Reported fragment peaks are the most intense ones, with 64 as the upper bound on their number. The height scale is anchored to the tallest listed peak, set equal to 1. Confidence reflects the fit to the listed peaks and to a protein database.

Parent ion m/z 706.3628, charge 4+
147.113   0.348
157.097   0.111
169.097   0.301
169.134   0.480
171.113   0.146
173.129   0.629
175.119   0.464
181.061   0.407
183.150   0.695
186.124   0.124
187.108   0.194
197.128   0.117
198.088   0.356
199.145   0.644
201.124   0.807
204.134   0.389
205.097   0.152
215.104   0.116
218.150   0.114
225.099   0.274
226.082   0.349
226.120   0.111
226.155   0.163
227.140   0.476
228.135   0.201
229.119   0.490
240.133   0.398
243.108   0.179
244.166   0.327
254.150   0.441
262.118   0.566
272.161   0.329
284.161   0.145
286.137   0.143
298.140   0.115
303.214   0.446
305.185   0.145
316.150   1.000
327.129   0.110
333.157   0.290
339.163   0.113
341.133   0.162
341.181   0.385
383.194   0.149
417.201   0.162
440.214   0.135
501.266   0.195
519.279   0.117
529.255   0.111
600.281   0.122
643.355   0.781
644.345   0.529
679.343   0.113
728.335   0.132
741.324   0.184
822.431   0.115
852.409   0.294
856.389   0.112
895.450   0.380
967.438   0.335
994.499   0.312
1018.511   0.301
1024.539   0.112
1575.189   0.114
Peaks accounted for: 147.113 y1, 171.113 b1, 187.108 y4-NH3^2+, 201.124 y2-NH3, 218.150 y2, 226.120 int(PAG), 244.166 a2, 254.150 b2-H2O, 272.161 b2, 298.140 int(SLD-H2O), 316.150 int(SLD), 341.181 b3-H2O, 417.201 int(TSLD), 501.266 y5-H2O, 519.279 y5, 679.343 y19^3+, 1018.511 y19^2+, 1024.539 y9
Match: (+57.02)-ITSLDVTPAGEEKEATVTFEKETAAK
Confidence in the match: low, 40%
Runners-up: nothing close
Measured neutral mass: 2821.422 Da

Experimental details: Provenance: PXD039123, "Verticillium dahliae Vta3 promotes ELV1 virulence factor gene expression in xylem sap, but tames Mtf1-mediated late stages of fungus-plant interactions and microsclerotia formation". The sample under study is from Verticillium dahliae JR2. Sample conditions: strain: JR2; material: mycelium; medium: potato dextrose medium; time: 5 days growth; extract: GFP-Trap pull-down eluate. Peptides were produced with trypsin as the protease. Spectrometer: Q Exactive HF. Multiply charged fragments may be listed at their singly charged m/z, since the data were charge-deconvoluted.